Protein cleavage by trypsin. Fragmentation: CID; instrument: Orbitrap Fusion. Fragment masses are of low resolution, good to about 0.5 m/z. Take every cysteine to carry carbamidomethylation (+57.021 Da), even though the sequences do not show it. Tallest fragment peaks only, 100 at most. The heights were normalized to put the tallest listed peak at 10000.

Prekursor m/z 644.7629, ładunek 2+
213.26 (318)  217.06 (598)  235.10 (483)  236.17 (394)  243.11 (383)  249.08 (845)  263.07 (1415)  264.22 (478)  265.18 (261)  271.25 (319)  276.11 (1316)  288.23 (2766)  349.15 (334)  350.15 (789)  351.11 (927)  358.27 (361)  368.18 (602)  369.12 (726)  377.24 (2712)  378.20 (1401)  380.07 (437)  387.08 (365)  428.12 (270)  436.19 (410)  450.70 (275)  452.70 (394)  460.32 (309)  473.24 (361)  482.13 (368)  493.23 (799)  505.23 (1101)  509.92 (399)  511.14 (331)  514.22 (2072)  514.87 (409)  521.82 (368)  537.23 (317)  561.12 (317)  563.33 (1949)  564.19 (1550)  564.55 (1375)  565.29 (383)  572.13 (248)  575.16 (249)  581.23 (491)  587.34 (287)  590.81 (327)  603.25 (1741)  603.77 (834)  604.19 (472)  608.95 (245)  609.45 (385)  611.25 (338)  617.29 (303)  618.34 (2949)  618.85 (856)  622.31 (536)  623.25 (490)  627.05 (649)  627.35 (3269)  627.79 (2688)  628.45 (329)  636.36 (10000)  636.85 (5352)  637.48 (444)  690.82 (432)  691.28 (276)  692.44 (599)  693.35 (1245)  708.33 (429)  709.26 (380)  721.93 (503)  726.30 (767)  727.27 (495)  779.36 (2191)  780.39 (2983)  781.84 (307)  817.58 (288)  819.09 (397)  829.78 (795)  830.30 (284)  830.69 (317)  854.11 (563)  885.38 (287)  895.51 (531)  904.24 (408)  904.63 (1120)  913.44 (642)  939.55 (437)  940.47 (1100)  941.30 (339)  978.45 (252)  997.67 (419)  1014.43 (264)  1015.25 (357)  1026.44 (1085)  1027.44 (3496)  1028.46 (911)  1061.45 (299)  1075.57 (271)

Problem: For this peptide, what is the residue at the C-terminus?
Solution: It is arginine (R).

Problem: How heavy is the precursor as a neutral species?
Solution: 1287.511 Da, from (m/z − 1.00728) × 2.

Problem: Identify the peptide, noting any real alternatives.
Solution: FDSCSEWTTR
Estimated confidence: 0.99

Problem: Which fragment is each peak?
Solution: 276.11 is y2, 377.24 is y3, 563.33 is y4, 779.36 is y6, 1026.44 is y8, 263.07 is b2, 350.15 is b3, 726.30 is b6, 708.33 is b6-H2O, 235.10 is a2, 482.13 is a4

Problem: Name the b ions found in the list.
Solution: b2, b3 and b6.

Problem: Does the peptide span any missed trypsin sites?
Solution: Missed cleavages: none.

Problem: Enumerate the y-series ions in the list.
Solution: y2, y3, y4, y6 and y8.

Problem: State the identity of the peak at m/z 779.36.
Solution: m/z 779.36 is y6: the last 6 residues (SEWTTR), charge 1+.